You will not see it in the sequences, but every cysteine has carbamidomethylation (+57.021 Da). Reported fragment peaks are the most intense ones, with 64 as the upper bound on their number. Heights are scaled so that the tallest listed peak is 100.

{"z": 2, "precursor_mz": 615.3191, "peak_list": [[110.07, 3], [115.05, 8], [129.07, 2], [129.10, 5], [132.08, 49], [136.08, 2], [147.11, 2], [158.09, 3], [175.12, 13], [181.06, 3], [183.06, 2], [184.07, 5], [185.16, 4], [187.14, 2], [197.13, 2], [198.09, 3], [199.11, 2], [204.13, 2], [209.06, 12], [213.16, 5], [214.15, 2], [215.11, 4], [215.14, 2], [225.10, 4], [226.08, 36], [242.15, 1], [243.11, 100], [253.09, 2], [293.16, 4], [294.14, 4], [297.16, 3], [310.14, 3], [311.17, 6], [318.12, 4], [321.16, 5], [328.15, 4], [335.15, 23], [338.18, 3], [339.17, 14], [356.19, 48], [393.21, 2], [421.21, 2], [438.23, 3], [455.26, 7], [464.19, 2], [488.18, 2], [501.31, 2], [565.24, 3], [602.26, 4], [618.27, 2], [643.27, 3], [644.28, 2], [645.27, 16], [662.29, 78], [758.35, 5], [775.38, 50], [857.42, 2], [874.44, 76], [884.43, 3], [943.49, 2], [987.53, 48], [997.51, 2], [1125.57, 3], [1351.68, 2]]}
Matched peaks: 175.12 (y1+) | 335.15 (y2+) | 464.19 (y3+) | 565.24 (y4+) | 662.29 (y5+) | 775.38 (y6+) | 874.44 (y7+) | 987.53 (y8+) | 243.11 (b2+) | 356.19 (b3+) | 455.26 (b4+) | 158.09 (y1-NH3+) | 318.12 (y2-NH3+) | 644.28 (y5-H2O+) | 645.27 (y5-NH3+) | 758.35 (y6-NH3+) | 857.42 (y7-NH3+) | 225.10 (b2-H2O+) | 226.08 (b2-NH3+) | 338.18 (b3-H2O+) | 339.17 (b3-NH3+) | 438.23 (b4-NH3+) | 215.11 (a2+) | 185.16 (internal IV-CO) | 199.11 (internal PT) | 213.16 (internal IV) | 214.15 (internal QI-CO) | 242.15 (internal QI) | 310.14 (internal PTE-H2O) | 328.15 (internal PTE) | 488.18 (internal PTEC)
Shortlist:
  NQIVLPTECR (prob. 0.99)
Calculated monoisotopic mass: 1228.6234 Da; Error: +0.2 ppm; Order not shown by the fragments: N1-Q2

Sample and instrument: Organisms in this study: Spodoptera frugiperda and Trichoplusia ni. Sample conditions: strain: Sf21; material: cells; extract: tryptic peptides, high pH reversed-phase prefractionated; method: MaxQuant Andromeda peak list, HCD FTMS. The protein sample was treated with trypsin for digestion. These are deconvoluted peaks, so an ion of higher charge, the precursor included, can appear at its 1+ m/z.